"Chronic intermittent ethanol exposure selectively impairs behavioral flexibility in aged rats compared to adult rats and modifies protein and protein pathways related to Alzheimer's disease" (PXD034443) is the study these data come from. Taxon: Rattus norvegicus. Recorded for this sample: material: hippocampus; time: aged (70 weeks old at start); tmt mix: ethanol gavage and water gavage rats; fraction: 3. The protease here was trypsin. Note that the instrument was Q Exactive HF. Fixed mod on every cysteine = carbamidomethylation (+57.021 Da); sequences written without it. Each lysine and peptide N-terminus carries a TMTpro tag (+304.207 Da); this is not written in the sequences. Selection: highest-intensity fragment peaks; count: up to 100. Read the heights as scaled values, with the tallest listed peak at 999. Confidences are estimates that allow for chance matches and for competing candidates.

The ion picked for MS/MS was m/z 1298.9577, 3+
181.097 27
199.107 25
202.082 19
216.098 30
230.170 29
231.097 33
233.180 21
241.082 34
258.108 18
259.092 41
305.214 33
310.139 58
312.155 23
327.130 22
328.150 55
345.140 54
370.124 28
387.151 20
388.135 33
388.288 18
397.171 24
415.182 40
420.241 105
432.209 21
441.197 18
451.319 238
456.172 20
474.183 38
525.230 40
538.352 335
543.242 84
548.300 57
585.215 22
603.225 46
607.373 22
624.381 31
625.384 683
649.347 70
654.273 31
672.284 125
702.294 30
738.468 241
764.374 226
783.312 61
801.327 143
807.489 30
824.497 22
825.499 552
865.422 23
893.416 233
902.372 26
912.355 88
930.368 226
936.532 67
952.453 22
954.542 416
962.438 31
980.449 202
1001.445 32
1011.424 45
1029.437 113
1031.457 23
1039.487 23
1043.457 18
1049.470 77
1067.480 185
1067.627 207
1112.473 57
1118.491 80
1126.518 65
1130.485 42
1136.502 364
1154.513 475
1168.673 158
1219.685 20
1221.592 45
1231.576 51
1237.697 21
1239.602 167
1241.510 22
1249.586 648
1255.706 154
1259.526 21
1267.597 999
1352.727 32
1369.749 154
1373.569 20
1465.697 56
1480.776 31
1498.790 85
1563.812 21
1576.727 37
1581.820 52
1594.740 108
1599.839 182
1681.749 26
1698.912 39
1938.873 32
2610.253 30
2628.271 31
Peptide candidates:
- DQTDESSSLPTESQEEEVTENSTLESLSSK: confident, 99%
Calculated monoisotopic mass: 3893.8523 Da
Bond coverage: 25 of 29
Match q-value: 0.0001
Source protein: Metabotropic glycine receptor (Gpr158, D4A6L0)
Organism: Rattus norvegicus
Stretches of unproven order: P10-T11, S13-E15
Identified fragments: 451.319 (y1), 538.352 (y2), 625.384 (y3), 738.468 (y4), 825.499 (y5), 954.542 (y6), 1067.627 (y7), 1168.673 (y8), 1255.706 (y9), 1369.749 (y10), 1498.790 (y11), 1599.839 (y12), 1698.912 (y13), 2628.271 (y21), 420.241 (b1), 548.300 (b2), 649.347 (b3), 764.374 (b4), 893.416 (b5), 980.449 (b6), 1067.480 (b7), 1154.513 (b8), 1267.597 (b9), 1465.697 (b11), 1594.740 (b12), 1938.873 (b15), 607.373 (y3-H2O), 807.489 (y5-H2O), 936.532 (y6-H2O), 1237.697 (y9-H2O), 1352.727 (y10-NH3), 1480.776 (y11-H2O), 1581.820 (y12-H2O), 2610.253 (y21-H2O), 962.438 (b6-H2O), 1049.470 (b7-H2O), 1136.502 (b8-H2O), 1249.586 (b9-H2O), 1576.727 (b12-H2O), 865.422 (a5), 952.453 (a6), 1039.487 (a7), 1126.518 (a8), 1239.602 (a9), 181.097 (internal PT-H2O), 199.107 (internal PT), 202.082 (internal NS), 216.098 (internal SQ), 231.097 (internal TE), 241.082 (internal EE-H2O), 258.108 (internal QE), 259.092 (internal EE), 310.139 (internal PTE-H2O), 327.130 (internal QTD-H2O), 328.150 (internal PTE), 345.140 (internal QTD), 370.124 (internal EEE-H2O), 387.151 (internal QEE), 388.135 (internal EEE), 415.182 (internal PTES), 474.183 (internal QTDE), 543.242 (internal PTESQ), 672.284 (internal PTESQE), 305.214 (cleaved tag)